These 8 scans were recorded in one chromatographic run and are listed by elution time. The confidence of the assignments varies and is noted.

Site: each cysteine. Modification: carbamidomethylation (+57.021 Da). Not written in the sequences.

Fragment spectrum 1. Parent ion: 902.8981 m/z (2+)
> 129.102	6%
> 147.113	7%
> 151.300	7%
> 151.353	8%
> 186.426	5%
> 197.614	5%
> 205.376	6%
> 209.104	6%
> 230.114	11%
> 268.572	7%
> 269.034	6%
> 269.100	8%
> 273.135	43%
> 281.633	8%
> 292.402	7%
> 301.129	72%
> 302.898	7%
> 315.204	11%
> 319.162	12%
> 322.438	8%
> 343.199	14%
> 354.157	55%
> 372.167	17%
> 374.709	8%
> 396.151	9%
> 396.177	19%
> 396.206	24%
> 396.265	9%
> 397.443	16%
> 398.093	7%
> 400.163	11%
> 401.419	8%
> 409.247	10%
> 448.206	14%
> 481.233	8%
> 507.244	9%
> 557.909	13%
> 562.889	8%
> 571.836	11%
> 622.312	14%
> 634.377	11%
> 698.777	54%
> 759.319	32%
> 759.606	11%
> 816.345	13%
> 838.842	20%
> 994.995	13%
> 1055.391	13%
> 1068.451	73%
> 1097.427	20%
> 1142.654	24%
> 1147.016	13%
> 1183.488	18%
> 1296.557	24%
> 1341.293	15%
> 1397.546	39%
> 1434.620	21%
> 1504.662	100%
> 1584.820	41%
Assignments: y1 147.11; y3 409.25; y9 1068.45; y10 1183.49; y11 1296.56; y13 1504.66; b2 301.13; b3 372.17; b5 622.31; b12(2+) 698.78; y1-H2O 129.10; b3-H2O 354.16; a2 273.14; AH internal 209.10
Best match: HYAHIDCPGHADYVK and a sodium ion in place of a proton (+21.982 Da), position not fixed by the fragments
Confidence: probable

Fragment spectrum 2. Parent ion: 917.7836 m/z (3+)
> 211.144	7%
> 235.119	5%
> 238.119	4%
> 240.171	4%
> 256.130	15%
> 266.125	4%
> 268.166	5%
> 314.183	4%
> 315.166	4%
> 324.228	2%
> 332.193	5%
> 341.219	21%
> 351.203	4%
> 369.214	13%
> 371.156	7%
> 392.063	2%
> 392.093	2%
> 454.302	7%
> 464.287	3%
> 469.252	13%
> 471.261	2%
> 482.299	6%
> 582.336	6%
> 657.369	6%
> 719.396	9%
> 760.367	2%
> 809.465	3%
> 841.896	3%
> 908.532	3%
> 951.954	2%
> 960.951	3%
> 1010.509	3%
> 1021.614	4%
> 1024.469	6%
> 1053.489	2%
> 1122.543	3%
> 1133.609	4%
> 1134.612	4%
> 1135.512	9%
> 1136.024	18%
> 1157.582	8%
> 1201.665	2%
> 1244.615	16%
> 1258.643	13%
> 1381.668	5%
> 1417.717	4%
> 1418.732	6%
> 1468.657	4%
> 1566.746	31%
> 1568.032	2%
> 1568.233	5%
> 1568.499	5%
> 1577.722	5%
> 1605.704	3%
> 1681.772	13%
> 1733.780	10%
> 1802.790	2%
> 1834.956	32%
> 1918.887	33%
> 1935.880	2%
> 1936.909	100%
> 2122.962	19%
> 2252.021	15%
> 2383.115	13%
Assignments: y3 332.19; y4 469.25; y5 582.34; y6 719.40; y8 1010.51; y9 1157.58; y10 1244.62; y11 1381.67; y13 1566.75; y14 1681.77; y17 1936.91; y19 2122.96; y20(2+) 1135.51; y21 2383.12; b3 256.13; b4 369.21; b5 482.30; y3-H2O 314.18; y3-NH3 315.17; y17-H2O 1918.89; y18-H2O(2+) 1024.47; y19-NH3(2+) 1053.49; y20-H2O 2252.02; b3-H2O 238.12; b4-H2O 351.20; b5-H2O 464.29; b16-NH3 1577.72; a4 341.22; a5 454.30; PI internal 211.14; QH internal 266.13; GPI internal 268.17; PII internal 324.23; PGTN(+0.98) internal 371.16
Best match: TGPIIFGEPGTN(+0.98)GQHSFYQHLHQGK
Confidence: probable
Precursor error: +3.2 ppm | Bonds covered: 15 of 24

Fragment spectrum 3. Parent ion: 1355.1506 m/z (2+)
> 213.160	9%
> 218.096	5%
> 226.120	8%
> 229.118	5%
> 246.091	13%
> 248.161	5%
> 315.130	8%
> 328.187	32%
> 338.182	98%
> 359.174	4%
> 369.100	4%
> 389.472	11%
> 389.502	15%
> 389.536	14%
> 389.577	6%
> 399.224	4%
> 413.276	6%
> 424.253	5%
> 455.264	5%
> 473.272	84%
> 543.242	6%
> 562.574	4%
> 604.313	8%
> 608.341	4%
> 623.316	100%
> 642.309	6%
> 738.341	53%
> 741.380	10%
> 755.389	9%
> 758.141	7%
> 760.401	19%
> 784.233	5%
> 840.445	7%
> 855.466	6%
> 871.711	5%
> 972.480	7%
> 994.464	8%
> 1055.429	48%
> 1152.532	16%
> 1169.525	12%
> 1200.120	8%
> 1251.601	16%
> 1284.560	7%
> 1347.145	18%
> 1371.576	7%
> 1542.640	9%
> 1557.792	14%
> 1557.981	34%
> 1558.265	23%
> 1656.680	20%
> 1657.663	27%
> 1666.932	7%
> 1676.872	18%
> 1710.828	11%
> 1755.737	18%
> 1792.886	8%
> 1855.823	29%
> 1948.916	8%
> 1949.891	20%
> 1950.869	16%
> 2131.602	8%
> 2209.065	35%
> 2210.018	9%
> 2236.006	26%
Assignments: y2 248.16; y4 473.27; y5 604.31; y7 760.40; y9 994.46; y11 1152.53; y12 1251.60; y17 1676.87; b2 246.09; b3 359.17; y4-H2O 455.26; a2 218.10
Best match: NMITGAAQMDGGVLVVSAPDGVMPQTK and a sodium ion in place of a proton (+21.982 Da), position not fixed by the fragments
Confidence: possible

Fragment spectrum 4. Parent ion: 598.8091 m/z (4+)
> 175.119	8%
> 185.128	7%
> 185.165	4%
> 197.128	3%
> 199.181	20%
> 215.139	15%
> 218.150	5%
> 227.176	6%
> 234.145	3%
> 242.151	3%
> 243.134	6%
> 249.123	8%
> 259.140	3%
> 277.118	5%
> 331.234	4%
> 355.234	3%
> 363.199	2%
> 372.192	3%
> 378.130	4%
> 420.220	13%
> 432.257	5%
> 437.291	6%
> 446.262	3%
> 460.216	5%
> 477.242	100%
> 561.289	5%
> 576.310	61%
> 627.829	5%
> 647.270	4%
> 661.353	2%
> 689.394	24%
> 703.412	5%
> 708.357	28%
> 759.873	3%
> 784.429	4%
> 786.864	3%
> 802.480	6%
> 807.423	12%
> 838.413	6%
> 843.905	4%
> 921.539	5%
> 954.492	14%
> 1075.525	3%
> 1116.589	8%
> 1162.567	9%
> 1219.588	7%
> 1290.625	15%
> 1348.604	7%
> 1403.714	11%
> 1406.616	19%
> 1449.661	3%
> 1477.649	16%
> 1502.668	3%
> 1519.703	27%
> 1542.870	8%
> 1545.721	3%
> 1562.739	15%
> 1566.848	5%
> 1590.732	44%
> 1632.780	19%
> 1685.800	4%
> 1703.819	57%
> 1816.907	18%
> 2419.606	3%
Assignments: y1 175.12; y3 363.20; y4 420.22; y5 477.24; y6 576.31; y7 689.39; y8 802.48; y18(2+) 954.49; b2 185.13; b13 1348.60; b14 1477.65; b15 1590.73; b16 1703.82; b17 1816.91; y2-NH3 259.14; y5-NH3 460.22; b15-H2O(2+) 786.86; b16-H2O 1685.80; b16-NH3(2+) 843.91; a14 1449.66; a15 1562.74; IL-CO internal 199.18; EI-CO internal 215.14; IL internal 227.18; AGI internal 242.15; EI internal 243.13
Best match: ALNDAGISPDKIDEILLVGGSTR with a potassium ion in place of a proton (+37.956 Da) (unlocalised)
Confidence: probable

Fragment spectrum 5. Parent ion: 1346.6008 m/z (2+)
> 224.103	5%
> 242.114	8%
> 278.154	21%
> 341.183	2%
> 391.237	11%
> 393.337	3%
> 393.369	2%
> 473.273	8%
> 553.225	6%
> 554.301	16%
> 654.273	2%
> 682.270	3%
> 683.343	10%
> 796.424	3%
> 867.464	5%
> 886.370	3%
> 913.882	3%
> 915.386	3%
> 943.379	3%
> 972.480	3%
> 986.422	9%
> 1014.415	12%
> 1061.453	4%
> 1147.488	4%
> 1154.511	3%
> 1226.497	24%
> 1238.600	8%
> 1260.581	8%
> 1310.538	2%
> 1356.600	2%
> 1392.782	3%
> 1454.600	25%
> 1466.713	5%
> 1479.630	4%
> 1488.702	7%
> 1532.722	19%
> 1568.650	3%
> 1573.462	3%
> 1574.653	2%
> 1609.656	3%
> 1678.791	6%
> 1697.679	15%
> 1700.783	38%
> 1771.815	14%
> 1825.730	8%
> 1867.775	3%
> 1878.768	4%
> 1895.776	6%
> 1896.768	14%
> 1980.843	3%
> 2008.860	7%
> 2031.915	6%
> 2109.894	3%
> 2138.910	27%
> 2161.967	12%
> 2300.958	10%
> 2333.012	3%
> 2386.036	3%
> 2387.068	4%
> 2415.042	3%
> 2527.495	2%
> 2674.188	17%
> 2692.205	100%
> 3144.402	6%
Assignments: none
Best match: unknown

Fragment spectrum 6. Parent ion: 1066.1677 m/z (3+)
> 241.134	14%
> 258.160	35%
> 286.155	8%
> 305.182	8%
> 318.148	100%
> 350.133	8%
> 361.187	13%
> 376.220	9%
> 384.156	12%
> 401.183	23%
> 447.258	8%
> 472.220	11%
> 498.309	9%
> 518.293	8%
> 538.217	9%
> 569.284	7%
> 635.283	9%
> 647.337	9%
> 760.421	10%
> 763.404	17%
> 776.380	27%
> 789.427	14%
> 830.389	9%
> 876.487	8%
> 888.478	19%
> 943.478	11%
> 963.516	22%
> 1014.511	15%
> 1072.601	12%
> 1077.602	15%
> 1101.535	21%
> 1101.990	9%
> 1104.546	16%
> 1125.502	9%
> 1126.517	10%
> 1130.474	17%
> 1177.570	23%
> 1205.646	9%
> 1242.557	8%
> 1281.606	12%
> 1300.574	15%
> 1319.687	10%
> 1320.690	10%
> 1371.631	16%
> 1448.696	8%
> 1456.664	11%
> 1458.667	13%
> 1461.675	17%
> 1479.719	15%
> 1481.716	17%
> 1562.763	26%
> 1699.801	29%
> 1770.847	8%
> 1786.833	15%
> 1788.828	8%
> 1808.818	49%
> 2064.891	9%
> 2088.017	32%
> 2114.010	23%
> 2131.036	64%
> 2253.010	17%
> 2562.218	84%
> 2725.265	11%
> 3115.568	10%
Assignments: y4 498.31; y7 789.43; y9 1104.55; y12 1461.68; y15 1808.82; y19 2253.01; y22 2562.22; y22(2+) 1281.61; y23 2725.27; b2 286.16; b3 401.18; b4 472.22; b5 635.28; a2 258.16; DAY internal 350.13
Best match: WVDAYPIVSIEDPLDQNDWEGYAHITK with a sodium ion in place of a proton (+21.982 Da); the site is not settled
Confidence: possible

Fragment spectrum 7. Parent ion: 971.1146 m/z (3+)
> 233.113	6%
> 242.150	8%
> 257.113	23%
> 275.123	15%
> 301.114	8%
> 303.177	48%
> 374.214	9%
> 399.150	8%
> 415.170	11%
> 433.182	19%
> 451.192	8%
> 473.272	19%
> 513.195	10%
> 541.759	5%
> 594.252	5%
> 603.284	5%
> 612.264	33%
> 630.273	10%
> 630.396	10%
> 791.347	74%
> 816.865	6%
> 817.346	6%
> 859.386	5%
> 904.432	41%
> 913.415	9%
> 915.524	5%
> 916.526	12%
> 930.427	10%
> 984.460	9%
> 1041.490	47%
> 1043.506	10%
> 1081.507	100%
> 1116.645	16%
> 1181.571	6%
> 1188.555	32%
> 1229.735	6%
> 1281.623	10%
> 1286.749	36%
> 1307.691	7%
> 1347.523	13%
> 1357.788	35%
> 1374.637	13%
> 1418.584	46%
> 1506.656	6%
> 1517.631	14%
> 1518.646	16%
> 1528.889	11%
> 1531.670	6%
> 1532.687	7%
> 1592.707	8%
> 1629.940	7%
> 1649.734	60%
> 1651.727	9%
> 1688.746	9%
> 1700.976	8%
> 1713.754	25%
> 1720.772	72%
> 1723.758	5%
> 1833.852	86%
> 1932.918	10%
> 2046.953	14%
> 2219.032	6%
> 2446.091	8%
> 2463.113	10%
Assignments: y2 303.18; y3 374.21; y5 603.28; y7 913.42; y8 984.46; y9 1081.51; y11 1281.62; y20 2219.03; b12 1347.52; b14 1517.63; b4-H2O 399.15; b16-H2O 1713.75; NDA internal 301.11; b14 M+1 1518.65
Best match: TAEDYLGETVTEAVITVPAYFNDAQR + a calcium ion in place of two protons (+37.947 Da) (site open)
Confidence: possible

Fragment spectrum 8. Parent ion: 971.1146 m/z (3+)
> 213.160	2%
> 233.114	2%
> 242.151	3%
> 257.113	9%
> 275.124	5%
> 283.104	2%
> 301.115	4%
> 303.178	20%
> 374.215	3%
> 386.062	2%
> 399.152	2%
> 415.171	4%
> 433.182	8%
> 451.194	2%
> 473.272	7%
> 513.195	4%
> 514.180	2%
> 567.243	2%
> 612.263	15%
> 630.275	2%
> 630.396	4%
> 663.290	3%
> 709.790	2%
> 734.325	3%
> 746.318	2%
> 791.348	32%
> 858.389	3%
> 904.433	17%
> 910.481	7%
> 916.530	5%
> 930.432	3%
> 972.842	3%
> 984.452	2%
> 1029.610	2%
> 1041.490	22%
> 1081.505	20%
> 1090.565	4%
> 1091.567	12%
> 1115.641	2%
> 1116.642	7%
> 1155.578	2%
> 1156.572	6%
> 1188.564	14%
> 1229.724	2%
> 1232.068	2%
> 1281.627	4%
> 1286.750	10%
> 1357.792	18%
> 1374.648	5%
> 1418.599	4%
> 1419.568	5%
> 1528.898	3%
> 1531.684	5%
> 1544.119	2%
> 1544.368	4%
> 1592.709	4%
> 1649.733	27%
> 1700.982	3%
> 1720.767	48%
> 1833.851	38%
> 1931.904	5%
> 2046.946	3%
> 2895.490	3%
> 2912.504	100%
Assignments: y2 303.18; y3 374.22; y8 984.45; y9 1081.51; y11 1281.63; y17 1931.90; b4-H2O 399.15
Best match: TAEDYLGETVTEAVITVPAYFNDAQR with a potassium ion in place of a proton (+37.956 Da); the site is not settled
Confidence: possible

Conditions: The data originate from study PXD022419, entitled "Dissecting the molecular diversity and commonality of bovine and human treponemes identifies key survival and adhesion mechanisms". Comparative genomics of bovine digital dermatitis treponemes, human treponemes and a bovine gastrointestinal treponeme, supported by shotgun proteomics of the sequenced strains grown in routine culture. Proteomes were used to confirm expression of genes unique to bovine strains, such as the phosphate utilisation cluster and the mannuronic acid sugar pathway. Experimental condition: organism: Treponema phagedenis; material: cell pellet. The protease used was trypsin. The mass spectrometer was Q Exactive.